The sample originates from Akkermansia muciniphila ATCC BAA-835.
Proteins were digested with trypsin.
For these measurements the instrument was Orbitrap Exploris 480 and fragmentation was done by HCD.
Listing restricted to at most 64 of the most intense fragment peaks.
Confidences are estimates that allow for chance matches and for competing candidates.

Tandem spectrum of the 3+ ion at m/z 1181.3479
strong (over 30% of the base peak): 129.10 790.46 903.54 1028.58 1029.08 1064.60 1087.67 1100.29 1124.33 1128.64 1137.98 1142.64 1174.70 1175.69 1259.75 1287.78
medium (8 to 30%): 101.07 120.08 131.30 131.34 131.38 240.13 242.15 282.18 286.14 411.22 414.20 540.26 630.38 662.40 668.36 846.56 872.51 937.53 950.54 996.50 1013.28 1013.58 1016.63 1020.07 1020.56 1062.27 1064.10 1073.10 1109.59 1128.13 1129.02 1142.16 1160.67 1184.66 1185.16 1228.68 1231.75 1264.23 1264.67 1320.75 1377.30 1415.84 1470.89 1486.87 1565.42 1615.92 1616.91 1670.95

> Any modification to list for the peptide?
No modification to report.

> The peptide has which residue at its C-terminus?
The residue is leucine or isoleucine (L/I).

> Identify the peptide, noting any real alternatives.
{"GDIQPGIRLPLVPLAEEKEAQLSALLQRFNIL": "99%"}

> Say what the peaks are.
1259.75 [b12]; 1174.70 [y10]; 1029.08 [b19²⁺ iso1]; 1287.78 [y11]; 1028.58 [b19²⁺]; 903.54 [y7]; 1087.67 [y9]; 790.46 [y6]; 1486.87 [y13]; 1016.63 [y8]; 1415.84 [y12]; 1064.10 [b20²⁺]; 662.40 [y5]; 1185.16 [b22²⁺ iso1]; 1616.91 [y14 iso1]; 1615.92 [y14]; 668.36 [int(PLAEEK)]; 1142.16 [y20²⁺]; 286.14 [b3]; 540.26 [int(PLAEE)]; 1160.67 [b11]; 1231.75 [a12]; 242.15 [int(IQ)]; 1020.07 [b19-NH3²⁺]; 872.51 [y15²⁺]; 950.54 [b9]; 411.22 [int(PLAE)]; 120.08 [Imm-F]; 1184.66 [b22²⁺]; 1128.13 [b21²⁺]; 630.38 [b12²⁺]; 282.18 [int(PLA)]; 414.20 [b4]; 101.07 [Imm-Q]

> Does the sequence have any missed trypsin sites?
3 in total, after R8, K18 and R28.

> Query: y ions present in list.
y5, y6, y7, y8, y9, y10, y11, y12, y13, y14, y15 and y20.

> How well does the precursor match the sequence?
Theoretical m/z = 1181.3417, thus error = +5.3 ppm.

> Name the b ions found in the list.
b3, b4, b9, b11, b12, b19, b20, b21 and b22.